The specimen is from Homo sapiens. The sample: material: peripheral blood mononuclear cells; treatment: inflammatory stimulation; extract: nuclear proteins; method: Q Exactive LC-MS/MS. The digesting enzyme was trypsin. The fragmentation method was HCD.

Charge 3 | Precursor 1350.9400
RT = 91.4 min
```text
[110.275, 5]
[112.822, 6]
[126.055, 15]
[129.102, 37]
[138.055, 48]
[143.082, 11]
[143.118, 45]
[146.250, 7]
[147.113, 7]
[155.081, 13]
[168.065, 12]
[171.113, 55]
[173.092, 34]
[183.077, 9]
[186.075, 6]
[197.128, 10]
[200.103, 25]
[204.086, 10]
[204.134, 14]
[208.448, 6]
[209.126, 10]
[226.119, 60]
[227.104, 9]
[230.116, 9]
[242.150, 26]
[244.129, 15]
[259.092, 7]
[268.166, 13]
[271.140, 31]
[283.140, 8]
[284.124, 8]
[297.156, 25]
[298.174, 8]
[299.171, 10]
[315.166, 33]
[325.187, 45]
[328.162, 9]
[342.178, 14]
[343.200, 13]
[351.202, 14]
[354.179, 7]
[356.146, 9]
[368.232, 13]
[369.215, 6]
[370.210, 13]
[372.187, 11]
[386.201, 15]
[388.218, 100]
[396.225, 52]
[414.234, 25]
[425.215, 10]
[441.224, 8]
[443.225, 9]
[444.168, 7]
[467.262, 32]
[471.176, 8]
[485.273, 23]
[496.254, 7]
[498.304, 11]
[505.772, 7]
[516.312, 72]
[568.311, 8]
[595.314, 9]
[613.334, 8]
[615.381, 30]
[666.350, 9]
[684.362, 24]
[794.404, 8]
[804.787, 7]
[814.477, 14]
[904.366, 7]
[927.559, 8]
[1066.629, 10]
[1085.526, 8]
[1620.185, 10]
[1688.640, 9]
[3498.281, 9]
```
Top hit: AVATAAQAQTGPEEDSGSSEEESDSEEEAETLAQVKPSGK at M+1, fairly confident
Modified residues: none; Monoisotopic mass: 4048.7993 Da; Backbone bonds with an ion: 14 of 39; Protein match: Treacle protein (TCOF1, Q13428); Residues: 853-892; Measured neutral mass: 4049.798 Da (M+1 peak)
Fragment ions: y1 = 147.113, y2 = 204.134, y4 = 388.218, y5 = 516.312, y6 = 615.381, y8 = 814.477, y9 = 927.559, b2 = 171.113, b3 = 242.150, b4 = 343.200, b5 = 414.234, b6 = 485.273, b7 = 613.334, b8 = 684.362, y1-H2O = 129.102, y4-H2O = 370.210, y5-H2O = 498.304, b4-H2O = 325.187, b5-H2O = 396.225, b6-H2O = 467.262, b7-H2O = 595.314, b8-H2O = 666.350, a2 = 143.118, int. AA = 143.082, int. GP = 155.081, int. AT = 173.092, int. AQ = 200.103, int. ATA-H2O = 226.119, int. PE = 227.104, int. ATA = 244.129, int. EE = 259.092, int. AAQ = 271.140, int. GPE = 284.124, int. AQV = 299.171, int. ATAA = 315.166, int. QAQ = 328.162, int. AAQA = 342.178, int. PEE = 356.146, int. TAAQ = 372.187